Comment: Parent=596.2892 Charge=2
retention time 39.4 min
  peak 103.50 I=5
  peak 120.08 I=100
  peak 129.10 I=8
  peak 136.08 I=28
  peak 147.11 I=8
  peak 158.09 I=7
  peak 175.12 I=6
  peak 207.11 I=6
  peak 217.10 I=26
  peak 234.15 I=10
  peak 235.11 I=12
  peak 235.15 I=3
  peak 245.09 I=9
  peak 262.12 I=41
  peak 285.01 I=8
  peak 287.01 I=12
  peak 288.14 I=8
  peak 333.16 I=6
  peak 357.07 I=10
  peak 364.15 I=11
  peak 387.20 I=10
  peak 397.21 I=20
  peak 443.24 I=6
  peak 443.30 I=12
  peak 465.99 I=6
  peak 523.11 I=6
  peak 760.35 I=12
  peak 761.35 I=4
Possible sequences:
1. FNAVYAEYSK [confident, 99%]
Modified residues: none
Molecular formula: C56H78N12O17
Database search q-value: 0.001
Source protein: Protein HflK (HMPREF9195_02293, A0AA87TE12)
Residues: 258-267
Neutral mass: 1190.564 Da
Order not shown by the fragments: F1-N2, Y5-E7
Peak labels:
| m/z | ion |
|---|---|
| 120.08 | imm(F) |
| 262.12 | b2 |
| 136.08 | imm(Y) |
| 397.21 | y3 |
| 760.35 | y6 |
| 235.11 | internal YA |
| 364.15 | internal YAE |
| 234.15 | y2 |
| 245.09 | b2-NH3 |
| 147.11 | y1 |
| 129.10 | y1-H2O |
| 333.16 | b3 |
| 207.11 | internal YA-CO |

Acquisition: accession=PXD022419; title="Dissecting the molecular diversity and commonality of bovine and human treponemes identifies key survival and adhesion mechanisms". Recorded for this sample: material: cell pellet. Peptides were produced with trypsin as the protease. Data were collected on Q Exactive.